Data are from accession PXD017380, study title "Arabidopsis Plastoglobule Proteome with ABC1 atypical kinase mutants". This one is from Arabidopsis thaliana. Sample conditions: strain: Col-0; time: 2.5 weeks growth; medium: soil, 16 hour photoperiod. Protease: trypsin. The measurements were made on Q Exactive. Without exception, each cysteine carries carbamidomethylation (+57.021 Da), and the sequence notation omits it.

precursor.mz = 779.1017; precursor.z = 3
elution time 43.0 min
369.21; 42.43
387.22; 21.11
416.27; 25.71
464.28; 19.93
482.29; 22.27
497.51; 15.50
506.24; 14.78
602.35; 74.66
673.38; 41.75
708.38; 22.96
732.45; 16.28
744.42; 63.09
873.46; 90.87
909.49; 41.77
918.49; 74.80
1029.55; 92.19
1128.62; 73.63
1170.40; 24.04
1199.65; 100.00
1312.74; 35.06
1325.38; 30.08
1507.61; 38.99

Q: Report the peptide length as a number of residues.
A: 23 residues in total.

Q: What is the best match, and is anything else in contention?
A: TVVSIPNGPSALAVK[Formyl]EAAWGLAR
Conf.: high
Next best: nothing close

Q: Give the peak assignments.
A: {"416.27": "y4", "602.35": "y5", "673.38": "y6", "744.42": "y7", "873.46": "y8", "1029.55": "y9", "1128.62": "y10", "1199.65": "y11", "1312.74": "y12", "918.49": "y18^2+", "387.22": "b4", "909.49": "y18-18^2+", "369.21": "b4-18"}

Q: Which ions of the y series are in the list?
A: y4, y5, y6, y7, y8, y9, y10, y11, y12 and y18.

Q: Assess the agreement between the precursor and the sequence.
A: The m/z should be 779.0971 in theory, so the error is +5.9 ppm.

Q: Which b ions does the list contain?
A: b4.